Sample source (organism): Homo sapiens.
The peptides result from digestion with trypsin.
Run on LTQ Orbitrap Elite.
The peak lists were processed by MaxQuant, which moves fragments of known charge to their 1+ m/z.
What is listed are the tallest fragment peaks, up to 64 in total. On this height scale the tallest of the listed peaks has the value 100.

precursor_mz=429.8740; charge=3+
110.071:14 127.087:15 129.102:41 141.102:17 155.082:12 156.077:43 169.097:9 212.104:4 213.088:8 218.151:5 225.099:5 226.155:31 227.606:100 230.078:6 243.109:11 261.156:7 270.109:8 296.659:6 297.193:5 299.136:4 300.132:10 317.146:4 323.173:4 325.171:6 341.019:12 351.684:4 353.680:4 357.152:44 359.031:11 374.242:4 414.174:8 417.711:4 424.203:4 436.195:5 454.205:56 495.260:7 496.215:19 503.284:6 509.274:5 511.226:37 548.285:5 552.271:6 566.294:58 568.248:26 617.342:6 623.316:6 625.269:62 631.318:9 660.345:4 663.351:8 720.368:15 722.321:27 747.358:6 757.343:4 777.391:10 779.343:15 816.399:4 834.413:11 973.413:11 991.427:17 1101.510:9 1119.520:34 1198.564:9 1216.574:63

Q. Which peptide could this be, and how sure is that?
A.
1) APKPDGPGGGPGGSH (prob. 99%)

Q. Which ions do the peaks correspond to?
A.
y1+	156.077
y2+	243.109
y3+	300.132
y4+	357.152
y5+	454.205
y5++	227.606
y6+	511.226
y7+	568.248
y8+	625.269
y9+	722.321
y10+	779.343
y12+	991.427
y12++	496.215
y13+	1119.520
y14+	1216.574
b2+	169.097
b3+	297.193
b5+	509.274
b6+	566.294
b7+	663.351
b8+	720.368
b9+	777.391
b10+	834.413
b10++	417.711
y2-H2O+	225.099
y5-H2O+	436.195
y12-H2O+	973.413
y13-H2O+	1101.510
y14-H2O+	1198.564
b6-H2O+	548.285
b7-H2O++	323.173
b8-H2O++	351.684
b10-H2O+	816.399
a2+	141.102
precursor-NH3+++	424.203
int(GP-CO)	127.087
int(GP)	155.082
int(GPG)	212.104
int(PD)	213.088
int(PK)	226.155
int(PDG)	270.109
int(PGGS)	299.136
int(PKPDG)	495.260
H immonium	110.071